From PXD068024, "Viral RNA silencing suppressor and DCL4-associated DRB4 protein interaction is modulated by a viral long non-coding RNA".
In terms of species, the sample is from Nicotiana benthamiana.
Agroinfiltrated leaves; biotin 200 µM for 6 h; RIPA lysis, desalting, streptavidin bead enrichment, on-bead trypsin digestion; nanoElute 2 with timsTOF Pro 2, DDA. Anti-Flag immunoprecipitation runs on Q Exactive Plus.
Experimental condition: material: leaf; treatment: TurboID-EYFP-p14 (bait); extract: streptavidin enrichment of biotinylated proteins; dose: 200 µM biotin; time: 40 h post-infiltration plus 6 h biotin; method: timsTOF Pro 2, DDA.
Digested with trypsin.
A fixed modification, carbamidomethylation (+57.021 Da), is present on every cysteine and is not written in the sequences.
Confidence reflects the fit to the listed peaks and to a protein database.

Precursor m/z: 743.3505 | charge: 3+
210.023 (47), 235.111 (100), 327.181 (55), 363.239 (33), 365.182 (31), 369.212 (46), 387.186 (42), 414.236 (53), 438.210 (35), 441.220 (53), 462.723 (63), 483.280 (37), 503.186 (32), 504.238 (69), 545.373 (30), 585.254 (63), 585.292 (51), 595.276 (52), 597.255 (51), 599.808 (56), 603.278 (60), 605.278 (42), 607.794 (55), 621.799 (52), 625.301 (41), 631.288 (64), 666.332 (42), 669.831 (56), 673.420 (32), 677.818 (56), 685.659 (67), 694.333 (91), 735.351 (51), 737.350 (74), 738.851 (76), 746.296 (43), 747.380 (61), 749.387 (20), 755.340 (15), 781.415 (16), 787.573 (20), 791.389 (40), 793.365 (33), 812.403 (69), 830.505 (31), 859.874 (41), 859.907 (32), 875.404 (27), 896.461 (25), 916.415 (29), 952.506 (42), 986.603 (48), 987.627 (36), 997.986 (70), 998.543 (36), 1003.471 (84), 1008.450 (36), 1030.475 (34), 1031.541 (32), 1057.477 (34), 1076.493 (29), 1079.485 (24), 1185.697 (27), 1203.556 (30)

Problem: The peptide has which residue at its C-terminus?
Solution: K = lysine.

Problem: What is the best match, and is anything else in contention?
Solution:
1. FSKFDEGLTEAQMIEHMSK: very strong

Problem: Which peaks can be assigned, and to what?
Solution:
y3	365.18
y5	631.29
y7	875.40
y7^2	438.21
y8	1003.47
y10	1203.56
y15^2	859.87
y18^3	694.33
b2	235.11
b5	625.30
b8^2	462.72
y9-NH3	1057.48
b7-H2O	793.37
b9-NH3	1008.45
b9-H2O^2	504.24
prec-H2O^3	737.35